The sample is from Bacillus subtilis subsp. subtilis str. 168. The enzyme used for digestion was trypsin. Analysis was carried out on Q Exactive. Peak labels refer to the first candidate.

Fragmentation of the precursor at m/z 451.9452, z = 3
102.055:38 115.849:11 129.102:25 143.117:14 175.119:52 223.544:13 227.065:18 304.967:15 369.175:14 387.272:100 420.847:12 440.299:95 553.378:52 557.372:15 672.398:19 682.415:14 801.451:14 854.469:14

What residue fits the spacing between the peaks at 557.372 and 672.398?
A residue mass of 115.027, that of aspartate (D), matches the observed gap of 115.026.

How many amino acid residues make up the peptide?
Peptide length = 12 residues.

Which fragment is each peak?
  102.055 imm(E)
  175.119 y1
  387.272 y3
  440.299 b4
  553.378 b5
  557.372 y5
  672.398 y6
  682.415 b6
  801.451 y7
  854.469 b8

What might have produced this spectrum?
RVIAIEDGIIVR
Match confidence: 99%

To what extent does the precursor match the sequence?
The calculated m/z is 451.9453, so the error is -0.2 ppm.

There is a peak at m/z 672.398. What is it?
m/z 672.398 is due to y6, that is, the last 6 residues (DGIIVR), charge 1+.